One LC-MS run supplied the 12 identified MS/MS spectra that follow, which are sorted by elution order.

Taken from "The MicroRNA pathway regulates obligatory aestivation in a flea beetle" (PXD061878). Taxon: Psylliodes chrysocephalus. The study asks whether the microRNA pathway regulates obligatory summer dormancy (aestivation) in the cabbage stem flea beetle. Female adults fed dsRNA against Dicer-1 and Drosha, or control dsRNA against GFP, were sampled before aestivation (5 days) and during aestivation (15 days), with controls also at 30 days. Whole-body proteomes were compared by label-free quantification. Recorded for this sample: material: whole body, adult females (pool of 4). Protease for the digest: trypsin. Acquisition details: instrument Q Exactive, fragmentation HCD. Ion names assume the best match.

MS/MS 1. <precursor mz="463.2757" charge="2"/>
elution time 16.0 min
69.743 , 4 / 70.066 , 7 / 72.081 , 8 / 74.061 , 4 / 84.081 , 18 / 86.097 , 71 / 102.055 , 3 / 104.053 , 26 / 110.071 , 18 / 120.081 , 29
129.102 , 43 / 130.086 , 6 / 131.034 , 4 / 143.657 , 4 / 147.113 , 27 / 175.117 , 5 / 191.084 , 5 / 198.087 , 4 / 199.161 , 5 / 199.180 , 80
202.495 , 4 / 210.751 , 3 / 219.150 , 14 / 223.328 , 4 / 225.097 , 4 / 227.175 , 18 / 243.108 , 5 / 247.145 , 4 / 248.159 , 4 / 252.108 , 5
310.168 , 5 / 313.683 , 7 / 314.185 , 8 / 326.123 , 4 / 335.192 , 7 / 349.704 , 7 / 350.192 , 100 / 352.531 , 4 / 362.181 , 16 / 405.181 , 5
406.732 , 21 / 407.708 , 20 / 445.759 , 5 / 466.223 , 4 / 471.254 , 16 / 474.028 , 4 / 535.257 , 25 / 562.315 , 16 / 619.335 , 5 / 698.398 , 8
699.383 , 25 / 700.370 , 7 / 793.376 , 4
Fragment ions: 147.113 y1 | 248.159 y2 | 335.192 y3 | 562.315 y5 | 699.383 y6 | 350.192 y6++ | 406.732 y7++ | 227.175 b2 | 129.102 y1-H2O | 130.086 y1-NH3 | 199.180 a2 | 252.108 int. HN | 74.061 Imm-T | 84.081 Imm-K-NH3 | 86.097 Imm-L/I | 110.071 Imm-H
Rank 1: LIHNLSTK, probability 98%
Molecular formula: C41H72N12O12
Intensity explained: 61%

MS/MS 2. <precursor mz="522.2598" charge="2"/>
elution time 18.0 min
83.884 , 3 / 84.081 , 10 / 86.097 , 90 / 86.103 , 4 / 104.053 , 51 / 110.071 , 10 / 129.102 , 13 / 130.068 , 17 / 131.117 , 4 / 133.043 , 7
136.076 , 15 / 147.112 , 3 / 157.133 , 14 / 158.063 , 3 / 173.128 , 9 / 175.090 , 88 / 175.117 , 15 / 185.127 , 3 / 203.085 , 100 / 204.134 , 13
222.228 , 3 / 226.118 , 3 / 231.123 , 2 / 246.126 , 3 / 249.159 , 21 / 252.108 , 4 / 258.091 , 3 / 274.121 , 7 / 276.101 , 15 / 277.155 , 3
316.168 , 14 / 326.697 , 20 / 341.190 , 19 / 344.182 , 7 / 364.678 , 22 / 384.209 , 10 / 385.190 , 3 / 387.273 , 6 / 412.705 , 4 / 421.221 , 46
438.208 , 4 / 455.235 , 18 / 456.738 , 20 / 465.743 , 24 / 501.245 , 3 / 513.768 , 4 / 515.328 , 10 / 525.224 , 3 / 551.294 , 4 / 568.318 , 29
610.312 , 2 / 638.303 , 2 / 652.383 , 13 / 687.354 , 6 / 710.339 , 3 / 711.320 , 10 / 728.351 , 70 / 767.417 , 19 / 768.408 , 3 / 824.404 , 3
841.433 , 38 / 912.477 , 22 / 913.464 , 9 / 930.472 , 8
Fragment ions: 147.112 y1 | 204.134 y2 | 341.190 y3 | 455.235 y4 | 568.318 y5 | 728.351 y6 | 364.678 y6++ | 841.433 y7 | 421.221 y7++ | 912.477 y8 | 456.738 y8++ | 203.085 b2 | 316.168 b3 | 129.102 y1-H2O | 438.208 y4-NH3 | 551.294 y5-NH3 | 711.320 y6-NH3 | 824.404 y7-NH3 | 412.705 y7-NH3++ | 175.090 a2 | 157.133 int. AI-CO | 185.127 int. AI | 246.126 int. IC(+57.02)-CO | 252.108 int. NH | 274.121 int. IC(+57.02) | 501.245 int. IC(+57.02)IN | 525.224 int. C(+57.02)INH | 84.081 Imm-K-NH3 | 86.097 Imm-L/I | 104.053 Imm-M | 110.071 Imm-H | 133.043 Imm-C(cam)
Rank 1: MAIC(+57.02)INHGK, probability 99%
Molecular formula: C43H74N14O12S2
Intensity explained: 73%

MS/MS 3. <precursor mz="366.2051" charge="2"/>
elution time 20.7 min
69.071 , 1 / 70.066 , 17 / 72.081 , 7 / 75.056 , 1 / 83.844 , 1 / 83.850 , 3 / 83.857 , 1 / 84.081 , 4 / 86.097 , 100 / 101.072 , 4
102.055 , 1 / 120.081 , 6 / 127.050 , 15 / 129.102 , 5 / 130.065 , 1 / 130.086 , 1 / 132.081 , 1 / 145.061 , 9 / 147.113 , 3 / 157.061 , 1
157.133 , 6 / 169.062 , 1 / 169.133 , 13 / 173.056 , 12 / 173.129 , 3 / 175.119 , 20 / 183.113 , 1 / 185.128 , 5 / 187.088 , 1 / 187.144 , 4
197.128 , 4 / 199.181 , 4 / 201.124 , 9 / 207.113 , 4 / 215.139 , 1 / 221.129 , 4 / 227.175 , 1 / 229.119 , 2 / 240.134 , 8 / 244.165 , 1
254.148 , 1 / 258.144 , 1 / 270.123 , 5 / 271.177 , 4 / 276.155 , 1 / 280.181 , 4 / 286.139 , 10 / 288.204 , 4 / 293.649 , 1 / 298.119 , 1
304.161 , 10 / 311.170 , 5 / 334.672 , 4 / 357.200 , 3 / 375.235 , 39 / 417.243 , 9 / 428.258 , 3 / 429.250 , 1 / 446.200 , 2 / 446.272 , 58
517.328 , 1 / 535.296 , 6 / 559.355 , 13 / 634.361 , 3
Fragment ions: 175.119 y1 | 288.204 y2 | 375.235 y3 | 446.272 y4 | 559.355 y5 | 280.181 y5++ | 173.056 b2 | 286.139 b3 | 271.177 y2-NH3 | 428.258 y4-H2O | 429.250 y4-NH3 | 145.061 a2 | 258.144 a3 | 357.200 precursor-H2O++ | 157.133 int. LA-CO | 173.129 int. SL-CO | 183.113 int. SL-H2O | 185.128 int. LA | 201.124 int. SL | 229.119 int. DL | 86.097 Imm-L/I
Rank 1: GDLASLR, probability 98%
Molecular formula: C30H54N10O11
Intensity explained: 64%

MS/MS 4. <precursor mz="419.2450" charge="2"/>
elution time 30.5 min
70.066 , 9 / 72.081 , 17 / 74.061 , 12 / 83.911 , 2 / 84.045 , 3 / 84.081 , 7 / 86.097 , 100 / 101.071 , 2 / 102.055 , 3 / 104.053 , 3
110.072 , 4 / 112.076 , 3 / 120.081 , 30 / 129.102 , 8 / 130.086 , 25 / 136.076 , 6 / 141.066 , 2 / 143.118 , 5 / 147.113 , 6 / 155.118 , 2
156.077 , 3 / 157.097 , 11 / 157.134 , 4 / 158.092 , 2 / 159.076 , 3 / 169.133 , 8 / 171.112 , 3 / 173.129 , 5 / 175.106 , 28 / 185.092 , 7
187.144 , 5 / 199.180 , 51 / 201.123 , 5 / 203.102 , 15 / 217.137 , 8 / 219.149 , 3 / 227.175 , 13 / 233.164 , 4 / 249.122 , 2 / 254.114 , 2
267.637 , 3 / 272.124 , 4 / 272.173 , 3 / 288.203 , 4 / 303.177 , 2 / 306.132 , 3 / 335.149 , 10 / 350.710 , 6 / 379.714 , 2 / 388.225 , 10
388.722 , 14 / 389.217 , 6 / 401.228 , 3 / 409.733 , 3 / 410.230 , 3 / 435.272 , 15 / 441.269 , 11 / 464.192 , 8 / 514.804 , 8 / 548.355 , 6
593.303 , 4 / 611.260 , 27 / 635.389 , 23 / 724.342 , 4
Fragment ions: 288.203 y2 | 435.272 y3 | 548.355 y4 | 635.389 y5 | 203.102 b2 | 158.092 y1-NH3 | 185.092 b2-H2O | 272.124 b3-H2O | 74.061 a1 | 175.106 a2 | 86.097 Imm-L/I | 120.081 Imm-F
Rank 1: TTSIFLR, probability 95%
Molecular formula: C38H64N10O11
Intensity explained: 40%

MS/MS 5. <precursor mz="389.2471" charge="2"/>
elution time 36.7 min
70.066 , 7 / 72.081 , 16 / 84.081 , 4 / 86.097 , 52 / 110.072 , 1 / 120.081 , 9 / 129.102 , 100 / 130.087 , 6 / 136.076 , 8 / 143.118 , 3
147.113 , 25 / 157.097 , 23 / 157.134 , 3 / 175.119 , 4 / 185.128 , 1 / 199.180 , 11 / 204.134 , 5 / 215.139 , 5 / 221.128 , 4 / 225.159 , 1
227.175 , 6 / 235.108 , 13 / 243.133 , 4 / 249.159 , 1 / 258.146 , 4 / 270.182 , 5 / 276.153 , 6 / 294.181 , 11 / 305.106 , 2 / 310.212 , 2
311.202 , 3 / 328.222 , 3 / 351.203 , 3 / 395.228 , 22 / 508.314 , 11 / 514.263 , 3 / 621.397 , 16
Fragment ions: 147.113 y1 | 294.181 y2 | 395.228 y3 | 508.314 y4 | 621.397 y5 | 311.202 y5++ | 157.097 b2 | 270.182 b3 | 130.087 y1-NH3 | 129.102 a2 | 199.180 int. LI-CO | 215.139 int. IT | 227.175 int. LI | 310.212 int. LIT-H2O | 328.222 int. LIT | 72.081 Imm-V | 84.081 Imm-K-NH3 | 86.097 Imm-L/I | 120.081 Imm-F
Rank 1: GVLITFK, probability 98%
Molecular formula: C38H64N8O9
Intensity explained: 82%

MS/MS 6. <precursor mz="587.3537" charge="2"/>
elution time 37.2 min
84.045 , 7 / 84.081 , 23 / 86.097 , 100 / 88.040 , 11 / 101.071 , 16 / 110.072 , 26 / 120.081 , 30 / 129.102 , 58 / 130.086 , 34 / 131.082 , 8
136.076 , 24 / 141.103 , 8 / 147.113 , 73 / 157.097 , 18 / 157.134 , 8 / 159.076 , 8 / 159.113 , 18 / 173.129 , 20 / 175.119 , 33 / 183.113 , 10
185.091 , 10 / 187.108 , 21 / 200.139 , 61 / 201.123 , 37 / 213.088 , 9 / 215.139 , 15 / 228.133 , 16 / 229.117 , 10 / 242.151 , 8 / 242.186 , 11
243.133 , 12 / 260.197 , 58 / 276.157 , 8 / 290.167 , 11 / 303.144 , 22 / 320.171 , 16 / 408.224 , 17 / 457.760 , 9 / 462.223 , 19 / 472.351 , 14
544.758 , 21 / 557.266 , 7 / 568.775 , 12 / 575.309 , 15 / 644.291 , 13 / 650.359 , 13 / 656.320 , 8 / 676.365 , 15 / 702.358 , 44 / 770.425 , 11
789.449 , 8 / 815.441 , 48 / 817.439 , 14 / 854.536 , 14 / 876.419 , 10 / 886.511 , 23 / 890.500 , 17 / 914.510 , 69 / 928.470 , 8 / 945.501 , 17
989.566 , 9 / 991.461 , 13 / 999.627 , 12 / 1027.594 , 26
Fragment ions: 147.113 y1 | 260.197 y2 | 472.351 y4 | 854.536 y8 | 320.171 b2 | 702.358 b6 | 815.441 b7 | 408.224 b7++ | 914.510 b8 | 457.760 b8++ | 1027.594 b9 | 129.102 y1-H2O | 130.086 y1-NH3 | 242.186 y2-H2O | 303.144 b2-NH3 | 886.511 a8 | 201.123 int. LD-CO | 229.117 int. LD | 84.081 Imm-K-NH3 | 86.097 Imm-L/I | 88.040 Imm-D | 136.076 Imm-Y
Rank 1: YRPGLDLVLK, probability 98%
Molecular formula: C55H92N14O14
Intensity explained: 54%

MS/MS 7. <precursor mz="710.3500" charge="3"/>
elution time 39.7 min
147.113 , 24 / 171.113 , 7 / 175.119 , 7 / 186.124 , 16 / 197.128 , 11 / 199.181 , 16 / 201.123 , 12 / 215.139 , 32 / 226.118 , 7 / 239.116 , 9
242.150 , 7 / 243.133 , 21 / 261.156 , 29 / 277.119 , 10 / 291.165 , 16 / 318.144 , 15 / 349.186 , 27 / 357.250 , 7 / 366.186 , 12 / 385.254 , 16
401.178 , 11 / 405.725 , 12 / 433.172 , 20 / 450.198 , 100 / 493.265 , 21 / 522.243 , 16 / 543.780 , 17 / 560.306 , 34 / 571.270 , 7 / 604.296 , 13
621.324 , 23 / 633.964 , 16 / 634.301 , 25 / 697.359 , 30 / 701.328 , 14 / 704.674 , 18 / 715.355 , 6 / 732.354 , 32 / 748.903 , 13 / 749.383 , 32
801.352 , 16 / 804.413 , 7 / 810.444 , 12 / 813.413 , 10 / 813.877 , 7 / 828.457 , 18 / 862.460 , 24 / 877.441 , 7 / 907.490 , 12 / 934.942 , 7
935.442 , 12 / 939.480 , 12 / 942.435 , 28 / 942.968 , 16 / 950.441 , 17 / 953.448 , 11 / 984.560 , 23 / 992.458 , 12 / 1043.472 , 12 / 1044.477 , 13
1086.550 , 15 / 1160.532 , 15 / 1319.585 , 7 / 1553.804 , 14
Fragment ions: 147.113 y1 | 261.156 y2 | 560.306 y5 | 697.359 y6 | 349.186 y6++ | 810.444 y7 | 405.725 y7++ | 939.480 y8 | 1086.550 y9 | 543.780 y9++ | 950.441 y16++ | 633.964 y16+++ | 801.352 b7 | 401.178 b7++ | 1043.472 b9 | 522.243 b9++ | 1319.585 b11 | 813.877 b14++ | 934.942 b16++ | 992.458 y17-NH3++ | 704.674 precursor-NH3+++ | 634.301 y16+++ isotope | 935.442 b16++ isotope | 1044.477 b9 isotope
Rank 1: KTHGDFDLEFEIHGLENK, probability 99%
Molecular formula: C95H141N25O31
Intensity explained: 37%

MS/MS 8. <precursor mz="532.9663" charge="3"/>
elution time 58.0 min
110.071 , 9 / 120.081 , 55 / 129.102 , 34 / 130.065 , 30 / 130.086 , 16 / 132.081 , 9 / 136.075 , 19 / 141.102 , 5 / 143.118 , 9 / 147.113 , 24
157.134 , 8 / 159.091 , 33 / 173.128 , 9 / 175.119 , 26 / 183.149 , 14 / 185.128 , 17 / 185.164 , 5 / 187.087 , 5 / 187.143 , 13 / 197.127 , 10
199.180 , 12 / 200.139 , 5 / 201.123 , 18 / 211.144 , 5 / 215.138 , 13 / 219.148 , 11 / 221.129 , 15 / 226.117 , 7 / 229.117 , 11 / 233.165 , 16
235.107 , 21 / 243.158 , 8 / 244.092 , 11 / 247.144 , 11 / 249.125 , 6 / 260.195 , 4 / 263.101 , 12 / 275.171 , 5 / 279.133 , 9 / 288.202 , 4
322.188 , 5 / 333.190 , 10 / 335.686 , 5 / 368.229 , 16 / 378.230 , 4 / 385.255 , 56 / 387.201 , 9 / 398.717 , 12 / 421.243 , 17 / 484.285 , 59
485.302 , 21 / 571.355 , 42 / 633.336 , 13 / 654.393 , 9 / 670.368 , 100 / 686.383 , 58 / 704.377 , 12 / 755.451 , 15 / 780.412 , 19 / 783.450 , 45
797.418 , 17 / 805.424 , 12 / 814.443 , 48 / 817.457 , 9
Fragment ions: 175.119 y1 | 288.202 y2 | 385.255 y3 | 571.355 y5 | 686.383 y6 | 814.443 y7 | 484.285 b4 | 670.368 b5 | 335.686 b5++ | 783.450 b6 | 368.229 y3-NH3 | 797.418 y7-NH3 | 398.717 y7-H2O++ | 755.451 a6 | 183.149 int. PL-CO | 197.127 int. VP | 211.144 int. PL | 244.092 int. QD | 159.091 Imm-W
Rank 1: RIVDWLQDSVPLR, probability 99%
Molecular formula: C72H117N21O20
Intensity explained: 49%

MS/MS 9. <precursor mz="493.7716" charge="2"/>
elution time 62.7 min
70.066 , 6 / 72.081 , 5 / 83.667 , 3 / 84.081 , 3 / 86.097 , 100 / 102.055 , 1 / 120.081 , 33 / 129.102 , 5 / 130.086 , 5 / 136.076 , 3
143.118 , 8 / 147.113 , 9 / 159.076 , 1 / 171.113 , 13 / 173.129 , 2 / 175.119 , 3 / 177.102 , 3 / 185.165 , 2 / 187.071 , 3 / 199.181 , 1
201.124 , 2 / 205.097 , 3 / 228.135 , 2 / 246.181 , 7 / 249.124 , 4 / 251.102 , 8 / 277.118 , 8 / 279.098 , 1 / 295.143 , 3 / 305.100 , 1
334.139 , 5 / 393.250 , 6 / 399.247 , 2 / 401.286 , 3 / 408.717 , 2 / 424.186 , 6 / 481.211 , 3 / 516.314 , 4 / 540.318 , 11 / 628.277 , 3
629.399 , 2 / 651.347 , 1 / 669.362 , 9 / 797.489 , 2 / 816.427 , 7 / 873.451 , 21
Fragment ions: 147.113 y1 | 246.181 y2 | 393.250 y3 | 540.318 y4 | 669.362 y5 | 816.427 y6 | 408.717 y6++ | 873.451 y7 | 171.113 b2 | 129.102 y1-H2O | 130.086 y1-NH3 | 651.347 y5-H2O | 143.118 a2 | 177.102 int. GF-CO | 205.097 int. GF | 249.124 int. FE-CO | 277.118 int. FE | 295.143 int. FF | 334.139 int. GFE | 424.186 int. FEF | 481.211 int. GFEF | 72.081 Imm-V | 84.081 Imm-K-NH3 | 86.097 Imm-L/I | 102.055 Imm-E | 120.081 Imm-F
Rank 1: LGFEFFVK, probability 99%
Molecular formula: C51H71N9O11
Intensity explained: 84%

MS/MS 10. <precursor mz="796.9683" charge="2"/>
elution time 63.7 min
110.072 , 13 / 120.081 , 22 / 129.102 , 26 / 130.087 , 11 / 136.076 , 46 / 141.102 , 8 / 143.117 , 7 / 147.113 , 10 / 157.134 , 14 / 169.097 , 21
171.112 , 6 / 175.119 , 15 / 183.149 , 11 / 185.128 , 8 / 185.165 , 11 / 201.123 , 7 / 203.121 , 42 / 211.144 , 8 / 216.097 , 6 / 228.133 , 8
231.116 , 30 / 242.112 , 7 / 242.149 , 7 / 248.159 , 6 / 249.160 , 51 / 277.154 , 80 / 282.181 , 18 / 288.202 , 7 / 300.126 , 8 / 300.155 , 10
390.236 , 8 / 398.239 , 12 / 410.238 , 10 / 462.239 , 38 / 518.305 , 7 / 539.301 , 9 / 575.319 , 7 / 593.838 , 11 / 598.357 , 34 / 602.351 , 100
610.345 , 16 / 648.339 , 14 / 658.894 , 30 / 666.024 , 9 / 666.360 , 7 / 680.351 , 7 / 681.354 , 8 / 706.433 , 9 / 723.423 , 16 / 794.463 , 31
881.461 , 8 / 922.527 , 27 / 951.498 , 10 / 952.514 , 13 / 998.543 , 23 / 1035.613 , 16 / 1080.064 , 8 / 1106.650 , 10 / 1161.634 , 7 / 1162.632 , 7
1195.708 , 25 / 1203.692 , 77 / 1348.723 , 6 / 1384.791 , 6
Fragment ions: 175.119 y1 | 288.202 y2 | 539.301 y4 | 610.345 y5 | 723.423 y6 | 794.463 y7 | 922.527 y8 | 1035.613 y9 | 518.305 y9++ | 1106.650 y10 | 1203.692 y11 | 602.351 y11++ | 658.894 y12++ | 277.154 b2 | 390.236 b3 | 593.838 y11-NH3++ | 249.160 a2 | 141.102 int. PA-CO | 157.134 int. AL-CO | 169.097 int. PA | 183.149 int. LP-CO | 185.128 int. AL | 211.144 int. LP | 242.149 int. LQ | 282.181 int. LPA | 410.238 int. PALQ | 110.072 Imm-H | 136.076 Imm-Y
Rank 1: LYLPALQALANHIR, probability 99%
Molecular formula: C74H121N21O18
Intensity explained: 59%

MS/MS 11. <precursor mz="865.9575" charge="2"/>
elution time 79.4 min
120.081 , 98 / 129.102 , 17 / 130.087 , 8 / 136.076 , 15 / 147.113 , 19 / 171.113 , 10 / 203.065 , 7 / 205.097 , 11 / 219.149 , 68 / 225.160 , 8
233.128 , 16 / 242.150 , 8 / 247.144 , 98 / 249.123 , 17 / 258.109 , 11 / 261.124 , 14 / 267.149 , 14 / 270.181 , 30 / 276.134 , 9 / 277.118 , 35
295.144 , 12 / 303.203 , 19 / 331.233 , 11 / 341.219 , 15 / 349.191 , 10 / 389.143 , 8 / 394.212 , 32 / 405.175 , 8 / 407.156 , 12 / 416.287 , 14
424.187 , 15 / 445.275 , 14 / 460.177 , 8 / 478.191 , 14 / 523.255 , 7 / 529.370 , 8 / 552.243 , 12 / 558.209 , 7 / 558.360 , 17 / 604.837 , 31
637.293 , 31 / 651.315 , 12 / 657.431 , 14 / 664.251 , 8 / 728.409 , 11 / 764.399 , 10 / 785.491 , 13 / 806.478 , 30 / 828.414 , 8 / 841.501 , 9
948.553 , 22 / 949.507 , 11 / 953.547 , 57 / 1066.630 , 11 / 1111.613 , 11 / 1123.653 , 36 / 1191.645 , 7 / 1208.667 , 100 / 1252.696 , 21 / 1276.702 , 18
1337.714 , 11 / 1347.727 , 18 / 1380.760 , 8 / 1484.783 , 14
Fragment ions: 147.113 y1 | 331.233 y3 | 445.275 y4 | 558.360 y5 | 657.431 y6 | 785.491 y7 | 948.553 y8 | 1111.613 y9 | 1208.667 y10 | 604.837 y10++ | 1337.714 y11 | 1484.783 y12 | 247.144 b2 | 394.212 b3 | 523.255 b4 | 129.102 y1-H2O | 130.087 y1-NH3 | 1191.645 y10-NH3 | 219.149 a2 | 233.128 int. PY-CO | 249.123 int. FE-CO | 261.124 int. PY | 267.149 int. FF-CO | 277.118 int. FE | 295.144 int. FF | 341.219 int. QVL | 424.187 int. FFE | 552.243 int. PYYQ | 651.315 int. PYYQV | 764.399 int. PYYQVL | 120.081 Imm-F | 136.076 Imm-Y
Rank 1: VFFEPYYQVLNALK, probability 99%
Molecular formula: C86H123N17O21
Intensity explained: 63%
Apparently also in the isolation window: SDFGAEGIFGGYLLGVK (2+), giving 203.065 b2 | 303.203 y3 | 407.156 b4 | 416.287 y4 | 478.191 b5 | 529.370 y5 | 806.478 y8 | 953.547 y9 | 1066.630 y10 | 1123.653 y11 | 1252.696 y12 | 1380.760 y14

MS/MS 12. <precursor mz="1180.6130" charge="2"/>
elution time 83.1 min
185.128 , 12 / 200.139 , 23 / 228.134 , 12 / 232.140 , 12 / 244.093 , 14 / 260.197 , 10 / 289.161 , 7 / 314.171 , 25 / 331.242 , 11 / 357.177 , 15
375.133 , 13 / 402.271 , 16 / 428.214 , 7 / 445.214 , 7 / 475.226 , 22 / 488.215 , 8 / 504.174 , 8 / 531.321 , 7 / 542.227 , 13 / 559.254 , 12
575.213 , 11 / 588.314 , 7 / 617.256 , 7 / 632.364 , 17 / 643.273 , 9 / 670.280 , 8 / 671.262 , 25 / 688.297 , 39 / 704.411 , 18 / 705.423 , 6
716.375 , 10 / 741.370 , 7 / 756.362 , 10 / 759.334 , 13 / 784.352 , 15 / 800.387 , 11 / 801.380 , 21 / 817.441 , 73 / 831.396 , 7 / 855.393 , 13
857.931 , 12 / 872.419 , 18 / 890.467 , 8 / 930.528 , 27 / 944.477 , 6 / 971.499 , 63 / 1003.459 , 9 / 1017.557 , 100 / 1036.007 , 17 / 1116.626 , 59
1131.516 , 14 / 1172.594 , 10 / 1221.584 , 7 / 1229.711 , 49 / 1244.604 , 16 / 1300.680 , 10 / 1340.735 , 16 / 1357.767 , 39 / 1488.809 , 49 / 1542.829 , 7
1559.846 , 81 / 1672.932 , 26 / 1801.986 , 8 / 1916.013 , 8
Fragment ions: 260.197 y2 | 402.271 y4 | 632.364 y6 | 817.441 y8 | 930.528 y9 | 1017.557 y10 | 1116.626 y11 | 1229.711 y12 | 1357.767 y13 | 1488.809 y14 | 1559.846 y15 | 1672.932 y16 | 1801.986 y17 | 1916.013 y18 | 185.128 b2 | 314.171 b3 | 445.214 b4 | 559.254 b5 | 688.297 b6 | 801.380 b7 | 872.419 b8 | 1003.459 b9 | 1131.516 b10 | 1244.604 b11 | 1340.735 y13-NH3 | 1542.829 y15-NH3 | 542.227 b5-NH3 | 784.352 b7-NH3 | 855.393 b8-NH3 | 244.093 int. NE | 357.177 int. NEI | 375.133 int. EMN | 428.214 int. NEIA | 488.215 int. MNEI | 504.174 int. EMNE
Rank 1: LAEMNEIAMQLVSLGQTEAALK, probability 99%
Molecular formula: C101H174N26O34S2
Intensity explained: 69%